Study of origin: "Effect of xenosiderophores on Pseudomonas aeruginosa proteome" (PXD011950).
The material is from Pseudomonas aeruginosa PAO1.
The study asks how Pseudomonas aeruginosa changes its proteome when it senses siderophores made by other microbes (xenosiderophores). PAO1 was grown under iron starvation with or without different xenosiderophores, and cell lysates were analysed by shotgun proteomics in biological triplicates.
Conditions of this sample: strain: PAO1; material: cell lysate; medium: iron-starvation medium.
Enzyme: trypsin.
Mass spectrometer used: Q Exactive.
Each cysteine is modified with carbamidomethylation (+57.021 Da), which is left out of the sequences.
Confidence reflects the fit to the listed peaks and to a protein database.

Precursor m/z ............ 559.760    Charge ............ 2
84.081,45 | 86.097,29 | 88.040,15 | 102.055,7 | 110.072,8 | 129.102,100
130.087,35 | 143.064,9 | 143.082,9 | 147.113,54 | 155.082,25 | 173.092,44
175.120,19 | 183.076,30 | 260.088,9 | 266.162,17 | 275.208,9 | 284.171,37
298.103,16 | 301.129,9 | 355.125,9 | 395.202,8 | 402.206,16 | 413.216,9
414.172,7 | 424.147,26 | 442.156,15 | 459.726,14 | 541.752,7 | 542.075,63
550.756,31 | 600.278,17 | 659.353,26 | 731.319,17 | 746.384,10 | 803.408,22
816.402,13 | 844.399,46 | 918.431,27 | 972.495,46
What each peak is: 147.11 [y1 +K]; 284.17 [y2 +H]; 413.22 [y3 +E]; 659.35 [y5 +VF]; 746.38 [y6 +S]; 803.41 [y7 +G]; 402.21 [y7 2+]; 918.43 [y8 +D]; 459.73 [y8 2+]; 129.10 [y1-H2O]; 130.09 [y1-NH3]; 266.16 [y2-H2O]; 395.20 [y3-H2O]; 183.08 [b2-H2O]; 298.10 [b3-H2O]; 355.13 [b4-H2O]; 442.16 [b5-H2O]; 102.06 [a1]; 173.09 [a2]; 550.76 [parent-H2O 2+]; 260.09 [internal DGS]; 84.08 [imm K-NH3]; 88.04 [imm D]; 110.07 [imm H]
Rank 1: EADGSVFEHK, probability 0.99
Modified residues: none
Theoretical neutral mass: 1117.5040 Da
Backbone bonds with an ion: 7 of 9
From protein: Retropepsin-like aspartic endopeptidase domain-containing protein (PA0462, Q9I656)
Residues: 140-149
Stretches of unproven order: E1-A2, V6-F7